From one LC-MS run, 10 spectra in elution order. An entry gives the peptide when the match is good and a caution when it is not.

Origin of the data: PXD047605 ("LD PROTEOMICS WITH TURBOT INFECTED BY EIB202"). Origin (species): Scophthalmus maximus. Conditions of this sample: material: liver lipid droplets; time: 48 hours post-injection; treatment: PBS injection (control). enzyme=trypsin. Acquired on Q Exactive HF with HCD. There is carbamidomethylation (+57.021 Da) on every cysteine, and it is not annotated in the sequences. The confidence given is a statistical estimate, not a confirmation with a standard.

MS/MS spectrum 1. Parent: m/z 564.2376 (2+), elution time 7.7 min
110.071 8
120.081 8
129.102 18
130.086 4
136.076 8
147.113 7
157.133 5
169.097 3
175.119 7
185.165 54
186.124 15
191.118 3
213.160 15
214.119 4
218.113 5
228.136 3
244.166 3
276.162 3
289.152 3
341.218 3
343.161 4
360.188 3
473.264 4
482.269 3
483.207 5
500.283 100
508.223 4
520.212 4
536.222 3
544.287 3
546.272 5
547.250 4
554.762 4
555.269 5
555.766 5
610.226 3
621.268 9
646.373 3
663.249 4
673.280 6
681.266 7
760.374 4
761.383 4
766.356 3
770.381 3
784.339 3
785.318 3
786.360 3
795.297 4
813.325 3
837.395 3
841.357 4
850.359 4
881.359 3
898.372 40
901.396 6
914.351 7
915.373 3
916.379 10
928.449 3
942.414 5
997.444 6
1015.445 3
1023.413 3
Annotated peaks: none
First choice: no reliable match

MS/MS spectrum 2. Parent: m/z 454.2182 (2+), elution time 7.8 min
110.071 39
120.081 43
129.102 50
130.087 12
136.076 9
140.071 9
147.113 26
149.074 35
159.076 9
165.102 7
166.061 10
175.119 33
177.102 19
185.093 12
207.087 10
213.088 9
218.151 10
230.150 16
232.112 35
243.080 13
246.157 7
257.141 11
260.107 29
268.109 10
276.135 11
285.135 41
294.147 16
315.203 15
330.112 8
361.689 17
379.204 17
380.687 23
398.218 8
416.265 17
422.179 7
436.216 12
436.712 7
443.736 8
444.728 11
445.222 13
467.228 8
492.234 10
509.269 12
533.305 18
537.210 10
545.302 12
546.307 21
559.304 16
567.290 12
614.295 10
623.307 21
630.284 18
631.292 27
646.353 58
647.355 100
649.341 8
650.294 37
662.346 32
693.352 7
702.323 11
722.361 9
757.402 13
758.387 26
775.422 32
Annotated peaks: y1 +K = 147.113 | y2 +M[Oxidation] = 294.147 | y5 +ITD = 623.307 | y6 2+ +H = 380.687 | b2 +FH = 285.135 | b3 +I = 398.218 | b5 +TD = 614.295 | y1-H2O = 129.102 | y1-NH3 = 130.087 | y2-CH4SO = 230.150 | y2-H2O = 276.135 | a2 = 257.141 | int HITD = 467.228 | imm. H = 110.071 | imm. F = 120.081
First choice: FHITDM[Oxidation]K
Confidence: more likely than not, 75%

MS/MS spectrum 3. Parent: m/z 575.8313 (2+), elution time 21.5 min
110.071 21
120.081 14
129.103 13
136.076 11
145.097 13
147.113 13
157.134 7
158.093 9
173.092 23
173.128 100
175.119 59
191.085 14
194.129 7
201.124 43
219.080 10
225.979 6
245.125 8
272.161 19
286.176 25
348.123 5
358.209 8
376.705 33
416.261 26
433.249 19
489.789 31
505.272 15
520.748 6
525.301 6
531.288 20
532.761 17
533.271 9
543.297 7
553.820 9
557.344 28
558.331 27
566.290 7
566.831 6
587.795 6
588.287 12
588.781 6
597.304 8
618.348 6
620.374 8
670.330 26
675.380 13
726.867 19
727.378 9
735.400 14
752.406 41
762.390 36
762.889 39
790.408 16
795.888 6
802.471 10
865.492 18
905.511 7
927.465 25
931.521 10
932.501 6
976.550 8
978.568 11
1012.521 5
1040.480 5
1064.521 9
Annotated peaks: none
First choice: no confident match
Some peaks fit a peptide that may have been co-isolated: SLALFQHHDAVTGTAR/3 at m/z 575.30, with y1 = 175.119 | b2 = 201.124 | b3 = 272.161 | y5 = 505.272 | y7 = 675.380 | y8 = 790.408 | y9 = 927.465 | y10 = 1064.521

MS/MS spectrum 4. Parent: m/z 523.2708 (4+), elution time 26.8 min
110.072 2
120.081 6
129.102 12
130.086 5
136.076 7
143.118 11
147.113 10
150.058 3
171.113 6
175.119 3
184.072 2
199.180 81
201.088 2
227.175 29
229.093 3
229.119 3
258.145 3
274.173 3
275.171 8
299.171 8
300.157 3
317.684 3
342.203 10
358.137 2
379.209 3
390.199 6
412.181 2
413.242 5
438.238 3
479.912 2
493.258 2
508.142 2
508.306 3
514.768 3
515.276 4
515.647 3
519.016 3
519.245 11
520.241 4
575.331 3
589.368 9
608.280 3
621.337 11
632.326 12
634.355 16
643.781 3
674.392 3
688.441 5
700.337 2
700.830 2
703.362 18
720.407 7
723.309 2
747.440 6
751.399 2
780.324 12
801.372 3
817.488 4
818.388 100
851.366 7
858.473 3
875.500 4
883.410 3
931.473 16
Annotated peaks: none
First choice: unassigned
Some peaks fit a peptide that may have been co-isolated: LLDALEDQK/2 at m/z 522.78, with y1 = 147.113 | b2 = 227.175 | y2 = 275.171 | b3 = 342.203 | y3 = 390.199 | b4 = 413.242 | y5 = 632.326 | y6 = 703.362 | y7 = 818.388 | y8 = 931.473

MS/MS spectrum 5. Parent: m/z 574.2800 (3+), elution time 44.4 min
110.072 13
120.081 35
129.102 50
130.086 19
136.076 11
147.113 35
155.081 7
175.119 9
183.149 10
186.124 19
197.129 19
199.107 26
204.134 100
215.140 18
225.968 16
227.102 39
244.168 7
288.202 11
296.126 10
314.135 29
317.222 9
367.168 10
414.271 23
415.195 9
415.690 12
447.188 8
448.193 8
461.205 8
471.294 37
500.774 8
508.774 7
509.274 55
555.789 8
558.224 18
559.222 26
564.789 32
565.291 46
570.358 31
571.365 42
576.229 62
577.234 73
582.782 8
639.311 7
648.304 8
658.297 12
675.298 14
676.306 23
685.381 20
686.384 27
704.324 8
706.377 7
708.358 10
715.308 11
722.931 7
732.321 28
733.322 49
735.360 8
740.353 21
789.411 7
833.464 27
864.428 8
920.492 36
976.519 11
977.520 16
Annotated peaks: none
First choice: unassigned

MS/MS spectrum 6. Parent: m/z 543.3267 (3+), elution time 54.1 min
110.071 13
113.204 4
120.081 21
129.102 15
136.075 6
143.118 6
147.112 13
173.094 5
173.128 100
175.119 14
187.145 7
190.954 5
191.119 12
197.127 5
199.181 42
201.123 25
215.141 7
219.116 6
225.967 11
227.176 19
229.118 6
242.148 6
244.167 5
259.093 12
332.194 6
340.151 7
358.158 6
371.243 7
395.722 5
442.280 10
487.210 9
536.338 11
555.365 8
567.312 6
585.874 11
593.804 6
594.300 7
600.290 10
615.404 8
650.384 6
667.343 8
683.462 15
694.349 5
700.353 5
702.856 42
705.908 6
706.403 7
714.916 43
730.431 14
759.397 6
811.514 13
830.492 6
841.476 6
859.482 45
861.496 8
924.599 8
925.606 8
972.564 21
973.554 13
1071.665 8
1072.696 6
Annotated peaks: none
First choice: unassigned

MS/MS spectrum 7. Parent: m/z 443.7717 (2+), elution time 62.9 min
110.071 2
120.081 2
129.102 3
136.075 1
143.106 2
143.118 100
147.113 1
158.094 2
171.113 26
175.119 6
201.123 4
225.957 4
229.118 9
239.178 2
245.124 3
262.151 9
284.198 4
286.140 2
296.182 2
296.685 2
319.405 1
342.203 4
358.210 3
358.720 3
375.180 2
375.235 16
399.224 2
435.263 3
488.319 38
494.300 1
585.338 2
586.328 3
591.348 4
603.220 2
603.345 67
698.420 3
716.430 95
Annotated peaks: y1 +R = 175.119 | y2 +S = 262.151 | y3 +L = 375.235 | y4 +L = 488.319 | y5 +D = 603.345 | y6 +L = 716.430 | y6 2+ = 358.720 | b2 +GI = 171.113 | b3 +L = 284.198 | b4 +D = 399.224 | y1-NH3 = 158.094 | y2-NH3 = 245.124 | y3-NH3 = 358.210 | y5-H2O = 585.338 | y6-H2O = 698.420 | b5-H2O = 494.300 | a2 = 143.118 | p-NH3 2+ = 435.263 | int LS = 201.123 | int LD = 229.118 | int ILD = 342.203
First choice: GILDLLSR
Confidence: highly likely, 95%
Modifications: none

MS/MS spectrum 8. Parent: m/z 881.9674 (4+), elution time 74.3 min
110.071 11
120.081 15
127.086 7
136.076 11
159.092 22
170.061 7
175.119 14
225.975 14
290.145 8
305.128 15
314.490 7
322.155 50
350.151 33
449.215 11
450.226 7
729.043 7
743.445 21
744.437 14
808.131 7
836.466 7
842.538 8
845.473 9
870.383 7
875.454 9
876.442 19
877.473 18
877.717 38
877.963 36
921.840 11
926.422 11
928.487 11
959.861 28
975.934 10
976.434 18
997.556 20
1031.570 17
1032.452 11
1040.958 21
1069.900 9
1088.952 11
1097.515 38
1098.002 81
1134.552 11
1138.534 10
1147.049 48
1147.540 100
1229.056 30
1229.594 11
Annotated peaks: none
First choice: unidentified

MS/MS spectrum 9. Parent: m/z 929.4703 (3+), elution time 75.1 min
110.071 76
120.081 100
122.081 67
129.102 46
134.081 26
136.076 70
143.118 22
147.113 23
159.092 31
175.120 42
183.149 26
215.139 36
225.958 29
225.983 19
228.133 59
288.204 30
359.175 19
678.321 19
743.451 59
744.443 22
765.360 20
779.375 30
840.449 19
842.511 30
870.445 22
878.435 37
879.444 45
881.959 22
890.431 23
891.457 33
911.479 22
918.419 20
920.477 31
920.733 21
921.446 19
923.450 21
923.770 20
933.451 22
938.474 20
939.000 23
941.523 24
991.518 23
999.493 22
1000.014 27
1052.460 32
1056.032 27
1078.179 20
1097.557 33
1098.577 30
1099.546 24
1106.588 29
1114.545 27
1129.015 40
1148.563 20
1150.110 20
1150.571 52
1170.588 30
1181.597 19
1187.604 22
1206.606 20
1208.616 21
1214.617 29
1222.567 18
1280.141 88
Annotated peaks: y1 +R = 175.120 | y2 +I = 288.204 | y15 2+ = 891.457 | y17 2+ +SE = 999.493 | y18 2+ +L = 1056.032 | y19 2+ +T = 1106.588 | y20 2+ +S = 1150.110 | y21 2+ +E = 1214.617 | y22 2+ +M = 1280.141 | b2 +VQ = 228.133 | b3 +M = 359.175 | b16 2+ = 921.446 | y19-H2O 2+ = 1097.557 | p-H2O 3+ = 923.450 | imm. H = 110.071
First choice: VQMESTLSEEQLSHLETLLQSDIR
Confidence: more likely than not, 65%

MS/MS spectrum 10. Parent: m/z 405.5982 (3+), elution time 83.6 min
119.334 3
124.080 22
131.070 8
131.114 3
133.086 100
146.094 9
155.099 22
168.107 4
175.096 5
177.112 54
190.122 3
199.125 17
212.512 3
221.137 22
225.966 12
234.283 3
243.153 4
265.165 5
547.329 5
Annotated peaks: none
First choice: no reliable match